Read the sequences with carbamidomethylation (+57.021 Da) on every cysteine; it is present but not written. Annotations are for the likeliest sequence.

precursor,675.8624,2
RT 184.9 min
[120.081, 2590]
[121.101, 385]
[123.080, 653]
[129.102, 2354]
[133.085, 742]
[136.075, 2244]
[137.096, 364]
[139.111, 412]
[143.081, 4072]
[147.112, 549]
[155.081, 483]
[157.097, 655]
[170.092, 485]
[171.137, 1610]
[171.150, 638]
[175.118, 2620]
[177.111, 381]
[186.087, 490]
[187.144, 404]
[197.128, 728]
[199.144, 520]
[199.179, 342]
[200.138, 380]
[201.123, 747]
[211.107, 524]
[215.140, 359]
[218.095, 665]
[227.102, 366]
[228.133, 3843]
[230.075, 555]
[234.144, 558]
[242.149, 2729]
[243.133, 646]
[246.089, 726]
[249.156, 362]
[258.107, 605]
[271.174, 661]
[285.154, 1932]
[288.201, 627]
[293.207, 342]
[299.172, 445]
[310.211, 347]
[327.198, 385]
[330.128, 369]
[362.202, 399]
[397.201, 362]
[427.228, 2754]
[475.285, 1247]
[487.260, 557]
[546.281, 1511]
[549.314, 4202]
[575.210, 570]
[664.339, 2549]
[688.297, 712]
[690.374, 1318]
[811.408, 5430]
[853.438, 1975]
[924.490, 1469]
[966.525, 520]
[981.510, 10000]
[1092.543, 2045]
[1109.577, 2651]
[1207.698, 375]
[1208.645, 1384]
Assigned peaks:
m/z 981.510: y8
m/z 811.408: y6
m/z 549.314: y4
m/z 143.081: b1
m/z 228.133: internal VQ
m/z 427.228: b4
m/z 242.149: b2
m/z 1109.577: y9
m/z 175.118: y1
m/z 120.081: Imm-F
m/z 664.339: y5
m/z 1092.543: y9-NH3
m/z 285.154: internal VQG
m/z 546.281: y9-H2O 2+
m/z 924.490: y7
m/z 1208.645: y10
m/z 271.174: y2-NH3
m/z 288.201: y2
m/z 230.075: internal DN
m/z 186.087: internal QG
m/z 299.172: internal QGL
m/z 200.138: internal VQ-CO
m/z 397.201: y6-H2O 2+
Leading candidate: [Carbamyl]-VVQGLFDNFLR (high, 90%)
PTMs: carbamylation on the N-terminus
Molecular formula: C62H95N17O17
Calculated mass: 1349.7092 Da
Precursor error: +0.8 ppm
Bonds covered: 9 of 10
Measured neutral mass: 1349.710 Da

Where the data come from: The sample derives from Homo sapiens. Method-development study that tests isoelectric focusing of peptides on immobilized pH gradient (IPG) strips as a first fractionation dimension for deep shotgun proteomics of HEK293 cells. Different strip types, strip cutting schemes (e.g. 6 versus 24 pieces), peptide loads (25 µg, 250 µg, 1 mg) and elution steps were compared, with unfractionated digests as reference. Sample details: run type: fraction series; strain: HEK293; material: cells; dose: 1 mg peptide; fraction: 01. Cleavage enzyme: trypsin. Ions fragmented via HCD.